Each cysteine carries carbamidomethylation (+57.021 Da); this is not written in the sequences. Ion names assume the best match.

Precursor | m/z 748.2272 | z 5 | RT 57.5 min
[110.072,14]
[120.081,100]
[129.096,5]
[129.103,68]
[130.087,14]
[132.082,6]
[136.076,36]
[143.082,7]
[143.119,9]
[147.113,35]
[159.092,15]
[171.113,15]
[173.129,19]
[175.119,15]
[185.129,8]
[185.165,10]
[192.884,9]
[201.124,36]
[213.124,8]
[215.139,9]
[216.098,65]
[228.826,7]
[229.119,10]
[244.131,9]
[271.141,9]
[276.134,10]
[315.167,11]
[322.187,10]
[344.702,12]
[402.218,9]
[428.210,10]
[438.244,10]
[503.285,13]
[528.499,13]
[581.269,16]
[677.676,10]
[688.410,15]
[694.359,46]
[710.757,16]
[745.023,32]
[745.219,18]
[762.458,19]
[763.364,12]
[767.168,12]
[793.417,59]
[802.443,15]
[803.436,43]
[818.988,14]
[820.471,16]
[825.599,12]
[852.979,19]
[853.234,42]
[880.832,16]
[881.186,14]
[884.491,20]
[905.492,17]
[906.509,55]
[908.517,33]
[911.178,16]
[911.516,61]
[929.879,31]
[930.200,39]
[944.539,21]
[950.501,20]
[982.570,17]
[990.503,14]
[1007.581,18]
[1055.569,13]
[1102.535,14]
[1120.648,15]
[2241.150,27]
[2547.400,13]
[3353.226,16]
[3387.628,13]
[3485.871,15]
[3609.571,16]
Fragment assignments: 110.072 (imm. H), 120.081 (imm. F), 129.103 (y1-H2O+), 130.087 (y1-NH3+), 147.113 (y1+), 201.124 (internal-DI-CO), 216.098 (b2+), 229.119 (internal-DI), 244.131 (y2-NH3+), 315.167 (internal-GKE), 344.702 (y6++), 402.218 (y7++), 503.285 (y4+), 581.269 (b5+), 688.410 (y6+), 694.359 (b6+), 793.417 (b7+), 803.436 (y7+), 880.832 (b24+++), 906.509 (b8+), 911.516 (y24+++), 929.879 (b25+++), 944.539 (y25+++), 950.501 (y8+)
Candidate peptides:
* SQIHDIVLVGGSTRIPKIQKLLQDFFN[Deamidated]GKELNK	moderate, 75%
* SQIHDIVLVGGSTRIPKIQKLLQDFFNGKELNK with an M+1 precursor	very weak, 15%
Either deamidation, or the instrument picked a heavier isotope.

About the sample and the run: The sample was taken from Homo sapiens. Enzyme: trypsin. Acquired with HCD fragmentation.